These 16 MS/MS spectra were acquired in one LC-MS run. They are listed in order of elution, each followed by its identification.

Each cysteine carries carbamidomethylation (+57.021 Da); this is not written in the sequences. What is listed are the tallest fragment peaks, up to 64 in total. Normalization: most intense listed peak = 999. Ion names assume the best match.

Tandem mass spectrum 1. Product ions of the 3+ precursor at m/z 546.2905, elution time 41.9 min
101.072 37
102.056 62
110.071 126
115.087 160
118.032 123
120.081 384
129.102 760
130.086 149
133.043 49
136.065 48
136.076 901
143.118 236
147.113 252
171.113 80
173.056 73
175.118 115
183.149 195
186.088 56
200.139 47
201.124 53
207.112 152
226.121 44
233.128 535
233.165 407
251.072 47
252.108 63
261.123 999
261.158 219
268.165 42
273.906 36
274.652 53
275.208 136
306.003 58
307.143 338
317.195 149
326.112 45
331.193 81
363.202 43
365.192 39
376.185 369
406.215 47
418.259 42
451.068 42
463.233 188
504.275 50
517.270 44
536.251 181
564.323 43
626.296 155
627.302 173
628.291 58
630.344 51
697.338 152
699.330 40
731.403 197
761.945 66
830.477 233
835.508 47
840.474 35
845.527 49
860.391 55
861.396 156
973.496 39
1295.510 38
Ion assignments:
* 147.113 = y1 +K
* 307.143 = y2 +C
* 406.215 = y3 +V
* 463.233 = y4 +G
* 626.296 = y5 +Y
* 697.338 = y6 +A
* 860.391 = y7 +Y
* 973.496 = y8 +I
* 200.139 = b2 +AK
* 226.121 = b4^2 +HN
* 564.323 = b5 +L
* 331.193 = b6^2 +P
* 129.102 = y1-18
* 130.086 = y1-17
* 365.192 = internal-HNL
* 110.071 = H immonium
* 133.043 = C(cam) immonium
* 136.076 = Y immonium
* 627.302 = y5+i
* 861.396 = y7+i
Assignment: AKHNLPIYAYGVCK at M+3
Match probability: 99%
Alternative assignments: none in contention
Share of listed intensity explained: 38% | Backbone bonds with an ion: 11 of 13 | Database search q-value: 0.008 | Species: Clostridioides difficile

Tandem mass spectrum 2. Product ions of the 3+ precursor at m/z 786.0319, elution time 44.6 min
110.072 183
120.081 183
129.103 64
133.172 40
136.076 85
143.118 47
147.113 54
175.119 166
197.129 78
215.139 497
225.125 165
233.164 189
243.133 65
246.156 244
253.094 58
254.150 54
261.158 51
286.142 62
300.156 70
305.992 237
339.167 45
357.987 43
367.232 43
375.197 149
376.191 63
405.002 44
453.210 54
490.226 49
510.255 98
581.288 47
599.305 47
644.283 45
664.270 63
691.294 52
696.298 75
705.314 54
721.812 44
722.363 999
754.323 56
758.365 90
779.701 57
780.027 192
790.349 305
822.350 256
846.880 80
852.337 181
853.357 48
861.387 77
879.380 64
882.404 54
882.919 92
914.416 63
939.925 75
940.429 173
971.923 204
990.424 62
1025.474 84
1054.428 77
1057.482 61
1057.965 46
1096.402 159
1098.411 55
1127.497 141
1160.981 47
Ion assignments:
* 175.119 = y1 +R
* 246.156 = y2 +A
* 375.197 = y3 +E
* 490.226 = y4 +D
* 1054.428 = y8
* 822.350 = y13^2
* 914.416 = y15^2 +AI
* 971.923 = y16^2 +D
* 243.133 = b2 +EL
* 300.156 = b3 +G
* 599.305 = b6 +LDA
* 861.387 = y7-64
* 1127.497 = y9-64
* 790.349 = y13-64^2
* 939.925 = y16-64^2
* 225.125 = b2-18
* 510.255 = b5-18
* 581.288 = b6-18
* 215.139 = a2
* 780.027 = precursor-17^3
* 286.142 = internal-GLD
* 453.210 = internal-HDTV
* 110.072 = H immonium
* 940.429 = y16-64^2+i
Assignment: ELGLDAIHDTVHEM(ox)CKDEAR at M+1
Match probability: 99%
Alternative assignments: none in contention
Share of listed intensity explained: 47% | Backbone bonds with an ion: 11 of 19 | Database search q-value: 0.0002

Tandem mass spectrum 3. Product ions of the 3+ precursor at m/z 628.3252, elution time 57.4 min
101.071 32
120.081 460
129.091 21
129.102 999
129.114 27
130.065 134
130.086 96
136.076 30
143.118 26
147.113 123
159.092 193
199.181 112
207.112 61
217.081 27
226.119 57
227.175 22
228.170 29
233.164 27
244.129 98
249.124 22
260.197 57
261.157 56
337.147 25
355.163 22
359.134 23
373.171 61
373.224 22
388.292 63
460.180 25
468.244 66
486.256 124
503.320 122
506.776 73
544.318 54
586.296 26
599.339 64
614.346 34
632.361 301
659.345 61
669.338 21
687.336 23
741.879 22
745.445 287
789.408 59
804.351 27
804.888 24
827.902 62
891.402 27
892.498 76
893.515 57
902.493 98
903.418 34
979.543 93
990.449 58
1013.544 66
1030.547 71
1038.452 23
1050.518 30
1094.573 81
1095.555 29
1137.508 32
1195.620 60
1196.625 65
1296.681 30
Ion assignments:
* 147.113 = y1 +K
* 260.197 = y2 +I
* 388.292 = y3 +K
* 503.320 = y4 +D
* 632.361 = y5 +E
* 745.445 = y6 +I
* 373.224 = y6^2
* 892.498 = y7 +F
* 979.543 = y8 +S
* 1094.573 = y9 +D
* 1195.620 = y10 +T
* 1296.681 = y11 +T
* 741.879 = y12^2 +W
* 827.902 = y14^2 +GD
* 228.170 = b2 +VK
* 586.296 = b5 +GDW
* 687.336 = b6 +T
* 903.418 = b8 +TD
* 990.449 = b9 +S
* 1137.508 = b10 +F
* 129.102 = y1-18
* 130.086 = y1-17
* 614.346 = y5-18
* 669.338 = b6-18
* 217.081 = internal-TD
* 233.164 = internal-FI-28
* 244.129 = internal-DK
* 261.157 = internal-FI
* 355.163 = internal-EDK-18
* 359.134 = internal-GDW
* 373.171 = internal-EDK
* 460.180 = internal-GDWT
* 486.256 = internal-IEDK
* 120.081 = F immonium
* 159.092 = W immonium
* 1196.625 = y10+i
Assignment: VKGDWTTDSFIEDKIK at M+1
Match probability: 99%
Alternative assignments: none in contention
Share of listed intensity explained: 74% | Backbone bonds with an ion: 13 of 15 | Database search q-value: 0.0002 | Species: Clostridioides difficile

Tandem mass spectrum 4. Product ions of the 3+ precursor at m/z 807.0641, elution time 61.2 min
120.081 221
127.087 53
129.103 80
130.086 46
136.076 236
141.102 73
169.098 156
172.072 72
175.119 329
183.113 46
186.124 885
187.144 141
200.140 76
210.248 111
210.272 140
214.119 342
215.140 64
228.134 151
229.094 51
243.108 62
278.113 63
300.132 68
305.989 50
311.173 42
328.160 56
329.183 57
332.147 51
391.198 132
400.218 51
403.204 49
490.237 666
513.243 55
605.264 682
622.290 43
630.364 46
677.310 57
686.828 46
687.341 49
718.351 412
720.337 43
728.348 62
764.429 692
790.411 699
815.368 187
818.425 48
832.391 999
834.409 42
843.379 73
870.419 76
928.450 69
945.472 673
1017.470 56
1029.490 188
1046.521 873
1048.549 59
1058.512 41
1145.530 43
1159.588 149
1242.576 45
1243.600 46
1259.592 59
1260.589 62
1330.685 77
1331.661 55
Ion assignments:
* 175.119 = y1 +R
* 403.204 = y3 +NN
* 490.237 = y4 +S
* 605.264 = y5 +D
* 718.351 = y6 +L
* 832.391 = y7 +N
* 945.472 = y8 +L
* 1046.521 = y9 +T
* 1159.588 = y10 +L
* 1330.685 = y12 +GN
* 214.119 = b2 +NV
* 328.160 = b3 +N
* 513.243 = b5 +NA
* 870.419 = b8 +NKD
* 1017.470 = b9 +F
* 1145.530 = b11 +AG
* 1259.592 = b12 +N
* 686.828 = b13^2 +L
* 815.368 = y7-17
* 928.450 = y8-17
* 1029.490 = y9-17
* 728.348 = b14-18^2
* 186.124 = a2
* 172.072 = internal-GN
* 187.144 = internal-LT-28
* 200.140 = internal-NL-28
* 215.140 = internal-LT
* 228.134 = internal-NL
* 229.094 = internal-NN
* 243.108 = internal-AGN
* 300.132 = internal-NNA
* 311.173 = internal-NLT-18
* 329.183 = internal-NLT
* 391.198 = internal-KDF
* 120.081 = F immonium
* 1260.589 = b12+i
Assignment: NVNNANKDFAGNLTLNLDSNNR at M+1
Match probability: 99%
Alternative assignments: none in contention
Share of listed intensity explained: 72% | Backbone bonds with an ion: 16 of 21 | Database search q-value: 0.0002 | Species: Clostridioides difficile

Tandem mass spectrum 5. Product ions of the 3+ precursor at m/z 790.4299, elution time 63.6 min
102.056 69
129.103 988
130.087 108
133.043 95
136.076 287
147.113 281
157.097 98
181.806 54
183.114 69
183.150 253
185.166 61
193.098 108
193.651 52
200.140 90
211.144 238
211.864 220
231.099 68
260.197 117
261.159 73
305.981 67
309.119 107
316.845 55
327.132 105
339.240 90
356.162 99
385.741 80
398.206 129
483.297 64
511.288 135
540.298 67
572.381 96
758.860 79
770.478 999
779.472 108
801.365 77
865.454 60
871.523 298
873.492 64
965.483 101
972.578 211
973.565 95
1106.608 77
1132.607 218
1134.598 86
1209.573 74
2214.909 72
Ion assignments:
* 147.113 = y1 +K
* 260.197 = y2 +I
* 572.381 = y6
* 770.478 = y8 +PT
* 385.741 = y8^2
* 871.523 = y9 +T
* 972.578 = y10 +T
* 1132.607 = y11 +C
* 157.097 = b2 +GV
* 130.087 = y1-17
* 129.103 = a2
* 183.150 = internal-PI-28
* 211.144 = internal-PI
* 339.240 = internal-PIK
* 398.206 = internal-PTGAA
* 511.288 = internal-PTGAAI
* 102.056 = E immonium
* 133.043 = C(cam) immonium
Assignment: GVPIKLNNVNGECTTPTGAAIIK at M+2
Match probability: 85%
Alternative assignments: none in contention
Share of listed intensity explained: 64% | Backbone bonds with an ion: 8 of 22 | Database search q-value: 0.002

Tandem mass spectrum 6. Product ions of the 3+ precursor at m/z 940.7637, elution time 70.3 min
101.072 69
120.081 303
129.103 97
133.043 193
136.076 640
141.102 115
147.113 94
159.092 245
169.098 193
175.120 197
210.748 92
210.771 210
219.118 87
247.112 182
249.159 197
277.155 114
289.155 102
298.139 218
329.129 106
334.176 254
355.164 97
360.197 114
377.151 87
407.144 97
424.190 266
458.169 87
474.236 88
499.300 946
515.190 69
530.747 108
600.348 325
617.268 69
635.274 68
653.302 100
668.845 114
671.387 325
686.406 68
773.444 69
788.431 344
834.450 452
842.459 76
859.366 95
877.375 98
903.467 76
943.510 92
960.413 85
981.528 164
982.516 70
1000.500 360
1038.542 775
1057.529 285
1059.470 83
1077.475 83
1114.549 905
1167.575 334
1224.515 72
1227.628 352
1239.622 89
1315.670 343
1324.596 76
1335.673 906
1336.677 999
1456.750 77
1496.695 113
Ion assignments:
* 175.120 = y1 +R
* 499.300 = y5
* 600.348 = y6 +T
* 671.387 = y7 +A
* 834.450 = y8 +Y
* 981.528 = y9 +F
* 1038.542 = y10 +G
* 1167.575 = y11 +E
* 1335.673 = y13 +PA
* 877.375 = b7
* 1224.515 = b10 +TVM(ox)
* 859.366 = b7-18
* 960.413 = b8-18
* 1059.470 = b9-18
* 653.302 = b11-18^2
* 141.102 = internal-PA-28
* 169.098 = internal-PA
* 219.118 = internal-VM(ox)-28
* 247.112 = internal-VM(ox)
* 298.139 = internal-PAE
* 329.129 = internal-CPA
* 355.164 = internal-PAEG
* 407.144 = internal-M(ox)VC
* 458.169 = internal-CPAE
* 120.081 = F immonium
* 133.043 = C(cam) immonium
* 136.076 = Y immonium
* 1336.677 = y13+i
Assignment: EFNKDNETVM(ox)VCPAEGFYATPGLGR at M+2
Match probability: 99%
Alternative assignments: none in contention
Share of listed intensity explained: 58% | Backbone bonds with an ion: 11 of 24 | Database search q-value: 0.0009 | Species: Clostridioides difficile

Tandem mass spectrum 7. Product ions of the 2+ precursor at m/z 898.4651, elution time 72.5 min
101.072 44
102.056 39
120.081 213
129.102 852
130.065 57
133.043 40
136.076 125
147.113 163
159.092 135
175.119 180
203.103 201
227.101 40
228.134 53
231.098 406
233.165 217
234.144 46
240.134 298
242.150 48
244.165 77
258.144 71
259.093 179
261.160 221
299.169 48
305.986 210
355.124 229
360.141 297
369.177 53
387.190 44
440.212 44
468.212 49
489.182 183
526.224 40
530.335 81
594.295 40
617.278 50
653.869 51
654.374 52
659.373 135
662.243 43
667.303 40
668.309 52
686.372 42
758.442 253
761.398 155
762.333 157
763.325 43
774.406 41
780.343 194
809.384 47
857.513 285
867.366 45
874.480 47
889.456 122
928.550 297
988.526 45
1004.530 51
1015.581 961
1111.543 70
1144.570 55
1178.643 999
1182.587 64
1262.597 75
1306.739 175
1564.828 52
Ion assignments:
* 175.119 = y1 +R
* 530.335 = y4 +EII
* 659.373 = y5 +E
* 758.442 = y6 +V
* 857.513 = y7 +V
* 928.550 = y8 +A
* 1015.581 = y9 +S
* 1178.643 = y10 +Y
* 1306.739 = y11 +K
* 653.869 = y11^2
* 1564.828 = y13 +EE
* 231.098 = b2 +TE
* 360.141 = b3 +E
* 489.182 = b4 +E
* 617.278 = b5 +K
* 780.343 = b6 +Y
* 867.366 = b7 +S
* 774.406 = y13-17^2
* 762.333 = b6-18
* 203.103 = a2
* 889.456 = precursor-17^2
* 240.134 = internal-EK-18
* 258.144 = internal-EK
* 259.093 = internal-EE
* 369.177 = internal-EEK-18
* 387.190 = internal-EEK
* 102.056 = E immonium
* 136.076 = Y immonium
* 654.374 = y11^2+i
Assignment: TEEEKYSAVVEEIIR at M+1
Match probability: 99%
Alternative assignments: none in contention
Share of listed intensity explained: 62% | Backbone bonds with an ion: 11 of 14 | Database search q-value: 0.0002 | Species: Clostridioides difficile

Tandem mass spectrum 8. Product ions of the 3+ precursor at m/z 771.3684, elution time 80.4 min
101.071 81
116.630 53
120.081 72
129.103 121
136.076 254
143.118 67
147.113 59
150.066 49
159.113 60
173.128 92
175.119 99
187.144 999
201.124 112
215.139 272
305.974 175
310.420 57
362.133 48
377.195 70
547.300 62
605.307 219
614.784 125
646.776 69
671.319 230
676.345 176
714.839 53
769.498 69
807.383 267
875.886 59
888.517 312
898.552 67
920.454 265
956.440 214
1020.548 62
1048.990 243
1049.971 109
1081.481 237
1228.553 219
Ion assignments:
* 175.119 = y1 +R
* 377.195 = y3 +MA
* 605.307 = y5 +VE
* 676.345 = y6 +A
* 807.383 = y7 +M
* 1048.990 = y18^2
* 215.139 = b2 +TI
* 646.776 = b11^2
* 187.144 = a2
* 173.128 = internal-IS-28
* 201.124 = internal-IS
* 101.071 = Q immonium
Assignment: TISVACCQDKEVLMAVEMAR at M+1
Match probability: 90%
Alternative assignments: none in contention
Share of listed intensity explained: 47% | Backbone bonds with an ion: 7 of 19 | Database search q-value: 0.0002 | Species: Clostridioides difficile

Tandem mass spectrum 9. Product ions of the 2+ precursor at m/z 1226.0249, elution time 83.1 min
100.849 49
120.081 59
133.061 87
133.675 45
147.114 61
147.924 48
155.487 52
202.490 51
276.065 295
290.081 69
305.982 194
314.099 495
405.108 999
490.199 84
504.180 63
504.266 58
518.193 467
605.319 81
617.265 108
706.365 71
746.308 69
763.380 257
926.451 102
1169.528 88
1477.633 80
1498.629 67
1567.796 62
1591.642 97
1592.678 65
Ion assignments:
* 147.114 = y1 +K
* 504.266 = y4 +DIE
* 605.319 = y5 +T
* 706.365 = y6 +T
* 763.380 = y7 +G
* 926.451 = y8 +Y
* 1169.528 = y10 +NE
* 1591.642 = y13 +DFC
* 276.065 = b2 +DC
* 405.108 = b3 +E
* 518.193 = b4 +I
* 617.265 = b5 +V
* 746.308 = b6 +E
* 490.199 = a4
* 290.081 = internal-CE
* 120.081 = F immonium
Assignment: DCEIVEIDFCNEYGTTDIEK at M+1
Match probability: 99%
Alternative assignments: none in contention
Share of listed intensity explained: 69% | Backbone bonds with an ion: 13 of 19 | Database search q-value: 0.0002 | Species: Clostridioides difficile

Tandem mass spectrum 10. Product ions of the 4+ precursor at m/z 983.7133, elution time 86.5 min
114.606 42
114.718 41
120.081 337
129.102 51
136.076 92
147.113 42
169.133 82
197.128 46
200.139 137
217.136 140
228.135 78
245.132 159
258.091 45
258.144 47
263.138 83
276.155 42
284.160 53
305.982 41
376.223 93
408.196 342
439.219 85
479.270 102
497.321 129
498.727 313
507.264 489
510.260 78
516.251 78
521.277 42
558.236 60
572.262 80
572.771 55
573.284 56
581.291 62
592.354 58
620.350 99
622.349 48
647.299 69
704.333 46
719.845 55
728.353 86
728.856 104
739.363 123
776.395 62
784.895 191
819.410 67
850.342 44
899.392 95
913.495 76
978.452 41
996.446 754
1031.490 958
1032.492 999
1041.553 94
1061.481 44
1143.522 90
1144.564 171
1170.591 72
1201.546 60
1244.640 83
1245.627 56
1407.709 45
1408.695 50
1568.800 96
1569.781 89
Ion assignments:
* 147.113 = y1 +K
* 276.155 = y2 +E
* 439.219 = y3 +Y
* 510.260 = y4 +A
* 581.291 = y5 +A
* 739.363 = y7 +GT
* 899.392 = y8 +C
* 996.446 = y9 +P
* 498.727 = y9^2
* 1143.522 = y10 +F
* 572.262 = y10^2
* 228.135 = b2 +NI
* 497.321 = b4 +LR
* 913.495 = b8
* 1041.553 = b9 +Q
* 521.277 = b9^2
* 1170.591 = b10 +E
* 728.353 = b13^2 +GNN
* 1568.800 = b14 +L
* 784.895 = b14^2
* 129.102 = y1-18
* 258.144 = y2-18
* 719.845 = b13-17^2
* 776.395 = b14-17^2
* 200.139 = a2
* 284.160 = internal-PVS
* 558.236 = internal-PCGTAA
* 120.081 = F immonium
* 136.076 = Y immonium
* 728.856 = b13^2+i
Assignment: NILRPM(ox)TAQEGNNLPVSTFN(deam)GIEDGTFPCGTAAYEK at M+2
Match probability: 85%
Alternative assignments: none in contention
Share of listed intensity explained: 42% | Backbone bonds with an ion: 16 of 35 | Species: Clostridioides difficile

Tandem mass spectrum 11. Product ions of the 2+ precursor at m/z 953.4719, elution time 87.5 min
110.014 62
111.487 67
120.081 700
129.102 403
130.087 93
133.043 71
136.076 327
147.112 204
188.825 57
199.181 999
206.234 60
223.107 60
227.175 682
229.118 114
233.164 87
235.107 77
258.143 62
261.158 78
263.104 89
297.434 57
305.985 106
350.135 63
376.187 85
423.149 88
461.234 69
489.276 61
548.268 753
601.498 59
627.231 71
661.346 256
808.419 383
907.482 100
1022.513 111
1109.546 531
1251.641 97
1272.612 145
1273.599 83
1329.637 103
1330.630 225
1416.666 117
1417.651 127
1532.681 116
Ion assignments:
* 147.112 = y1 +K
* 461.234 = y4 +NAE
* 548.268 = y5 +S
* 661.346 = y6 +I
* 808.419 = y7 +F
* 907.482 = y8 +V
* 1022.513 = y9 +D
* 1109.546 = y10 +S
* 1272.612 = y11 +Y
* 1329.637 = y12 +G
* 1416.666 = y13 +S
* 227.175 = b2 +IL
* 489.276 = b4 +FD
* 129.102 = y1-18
* 130.087 = y1-17
* 258.143 = y2-18
* 199.181 = a2
* 233.164 = internal-LF-28
* 235.107 = internal-FD-28
* 261.158 = internal-LF
* 263.104 = internal-FD
* 350.135 = internal-FDS
* 376.187 = internal-LFD
* 423.149 = internal-DSGY
* 120.081 = F immonium
* 136.076 = Y immonium
* 1330.630 = y12+i
Assignment: ILFDSGYSDVFISNAEK at M+1
Match probability: 99%
Alternative assignments: none in contention
Share of listed intensity explained: 85% | Backbone bonds with an ion: 12 of 16 | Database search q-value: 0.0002 | Species: Clostridioides difficile

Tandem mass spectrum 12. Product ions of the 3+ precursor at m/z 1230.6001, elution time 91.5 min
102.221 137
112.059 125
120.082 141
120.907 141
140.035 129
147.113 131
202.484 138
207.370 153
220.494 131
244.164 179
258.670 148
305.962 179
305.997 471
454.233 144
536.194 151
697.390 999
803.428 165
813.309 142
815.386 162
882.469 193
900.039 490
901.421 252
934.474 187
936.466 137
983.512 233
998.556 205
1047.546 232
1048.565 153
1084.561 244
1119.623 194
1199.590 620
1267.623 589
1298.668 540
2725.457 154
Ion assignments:
* 147.113 = y1 +K
* 244.164 = y2 +P
* 697.390 = y6
* 882.469 = y8 +GQ
* 983.512 = y9 +T
* 1084.561 = y10 +T
* 1199.590 = y11 +D
* 1298.668 = y12 +V
* 901.421 = b9
Assignment: KAN(deam)GEATDILYNSNTETDLNLLVDTTGQPLNEPK
Match probability: 85%
Alternative assignments: none in contention
Share of listed intensity explained: 40% | Backbone bonds with an ion: 9 of 33 | Species: Clostridioides difficile

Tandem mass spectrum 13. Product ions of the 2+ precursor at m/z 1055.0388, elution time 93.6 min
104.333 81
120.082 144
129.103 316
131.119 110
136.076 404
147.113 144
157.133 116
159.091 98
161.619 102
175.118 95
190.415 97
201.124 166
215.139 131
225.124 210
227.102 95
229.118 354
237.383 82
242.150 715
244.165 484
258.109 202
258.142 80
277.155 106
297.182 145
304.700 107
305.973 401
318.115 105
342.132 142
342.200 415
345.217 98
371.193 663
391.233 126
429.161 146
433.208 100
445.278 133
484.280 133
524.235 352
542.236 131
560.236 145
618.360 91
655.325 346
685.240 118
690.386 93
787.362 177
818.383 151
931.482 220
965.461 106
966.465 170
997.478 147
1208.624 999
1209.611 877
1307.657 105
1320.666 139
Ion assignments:
* 147.113 = y1 +K
* 244.165 = y2 +P
* 391.233 = y3 +F
* 1208.624 = y10
* 242.150 = b2 +LQ
* 371.193 = b3 +E
* 484.280 = b4 +I
* 129.103 = y1-18
* 225.124 = b2-17
* 318.115 = internal-MDA
* 342.132 = internal-PED
* 429.161 = internal-PEDS
* 120.082 = F immonium
* 136.076 = Y immonium
Assignment: LQEIMDAVPEDSIIYFPK at M+1
Match probability: 90%
Alternative assignments: none in contention
Share of listed intensity explained: 41% | Backbone bonds with an ion: 7 of 17 | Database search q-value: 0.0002 | Species: Clostridioides difficile

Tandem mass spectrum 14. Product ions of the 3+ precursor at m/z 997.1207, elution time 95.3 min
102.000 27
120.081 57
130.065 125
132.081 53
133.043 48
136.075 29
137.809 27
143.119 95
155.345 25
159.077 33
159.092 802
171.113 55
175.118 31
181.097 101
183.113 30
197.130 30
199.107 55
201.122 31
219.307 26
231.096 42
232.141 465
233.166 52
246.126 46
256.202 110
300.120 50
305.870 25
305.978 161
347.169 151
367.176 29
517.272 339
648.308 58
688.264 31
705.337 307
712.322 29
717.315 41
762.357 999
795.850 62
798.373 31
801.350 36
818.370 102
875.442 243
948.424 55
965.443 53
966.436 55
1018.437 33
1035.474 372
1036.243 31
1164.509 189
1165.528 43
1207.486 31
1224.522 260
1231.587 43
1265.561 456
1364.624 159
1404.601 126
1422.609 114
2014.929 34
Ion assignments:
* 175.118 = y1 +R
* 232.141 = y2 +G
* 347.169 = y3 +D
* 517.272 = y5 +GI
* 648.308 = y6 +M
* 705.337 = y7 +G
* 762.357 = y8 +G
* 875.442 = y9 +I
* 1035.474 = y10 +C
* 1164.509 = y11 +E
* 1265.561 = y12 +T
* 1364.624 = y13 +V
* 199.107 = b2 +TP
* 818.370 = b7
* 965.443 = b8 +F
* 1224.522 = b11 +SGD
* 1422.609 = b13 +PT
* 1018.437 = y10-17
* 181.097 = b2-18
* 688.264 = b6-17
* 801.350 = b7-17
* 948.424 = b8-17
* 1207.486 = b11-17
* 1404.601 = b13-18
* 171.113 = a2
* 183.113 = internal-VT-18
* 201.122 = internal-VT
* 231.096 = internal-TE
* 120.081 = F immonium
* 133.043 = C(cam) immonium
* 136.075 = Y immonium
* 159.092 = W immonium
Assignment: TPDYNNLFSGDPTW(ox)VTECIGGMGIDGR at M+1
Match probability: 90%
Alternative assignments: none in contention
Share of listed intensity explained: 82% | Backbone bonds with an ion: 17 of 26 | Species: Clostridioides difficile

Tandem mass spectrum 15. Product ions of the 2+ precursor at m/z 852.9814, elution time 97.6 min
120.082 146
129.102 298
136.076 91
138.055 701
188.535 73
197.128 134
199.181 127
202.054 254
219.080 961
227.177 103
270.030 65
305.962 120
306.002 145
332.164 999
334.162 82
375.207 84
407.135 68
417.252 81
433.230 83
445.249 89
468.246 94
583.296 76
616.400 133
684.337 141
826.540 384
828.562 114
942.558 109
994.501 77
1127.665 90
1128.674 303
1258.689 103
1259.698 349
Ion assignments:
* 616.400 = y6
* 826.540 = y8 +PI
* 1127.665 = y11 +SVD
* 219.080 = b2 +AM(ox)
* 332.164 = b3 +L
* 445.249 = b4 +I
* 129.102 = y1-18
* 417.252 = a4
* 199.181 = internal-LI-28
* 227.177 = internal-LI
* 1128.674 = y11+i
Assignment: AM(ox)LIMSVDPISLGVLK at M+2
Match probability: 90%
Alternative assignments: none in contention
Share of listed intensity explained: 53% | Backbone bonds with an ion: 6 of 15 | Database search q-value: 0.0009 | Species: Clostridioides difficile

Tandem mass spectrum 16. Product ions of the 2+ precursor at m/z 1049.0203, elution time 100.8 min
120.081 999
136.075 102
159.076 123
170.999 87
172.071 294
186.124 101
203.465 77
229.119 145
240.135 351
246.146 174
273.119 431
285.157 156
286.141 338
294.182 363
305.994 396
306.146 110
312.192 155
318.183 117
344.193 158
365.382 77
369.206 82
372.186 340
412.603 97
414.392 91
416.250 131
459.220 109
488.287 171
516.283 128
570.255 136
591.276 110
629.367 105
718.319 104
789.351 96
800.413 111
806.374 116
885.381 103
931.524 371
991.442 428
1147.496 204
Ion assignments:
* 246.146 = y2 +NL
* 416.250 = y4 +LG
* 931.524 = y9
* 159.076 = b2 +TG
* 273.119 = b3 +N
* 372.186 = b4 +V
* 459.220 = b5 +S
* 806.374 = b8 +EFA
* 991.442 = b10 +NA
* 229.119 = y2-17
* 285.157 = y3-18
* 286.141 = y3-17
* 570.255 = b6-18
* 1147.496 = b12-18
* 344.193 = a4
* 172.071 = internal-GN
* 294.182 = internal-PLT-18
* 306.146 = internal-TGF
* 312.192 = internal-PLT
* 318.183 = internal-GFL
* 516.283 = internal-PLTGF
* 629.367 = internal-PLTGFL
* 120.081 = F immonium
Assignment: TGNVSEFANASSPLTGFLGNL at M+1
Match probability: 90%
Alternative assignments: none in contention
Share of listed intensity explained: 72% | Backbone bonds with an ion: 9 of 20 | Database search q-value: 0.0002 | Species: Clostridioides difficile

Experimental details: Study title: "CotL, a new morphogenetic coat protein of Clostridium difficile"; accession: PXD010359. The origin of the sample is Clostridioides difficile 630. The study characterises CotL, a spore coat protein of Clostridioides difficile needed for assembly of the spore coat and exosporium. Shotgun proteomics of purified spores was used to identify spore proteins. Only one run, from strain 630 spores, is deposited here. Recorded for this sample: strain: 630; material: spores; extract: total spore proteins, urea 8 M. Enzyme used for proteolysis: trypsin. Instrument: Q Exactive HF (fragmentation by HCD).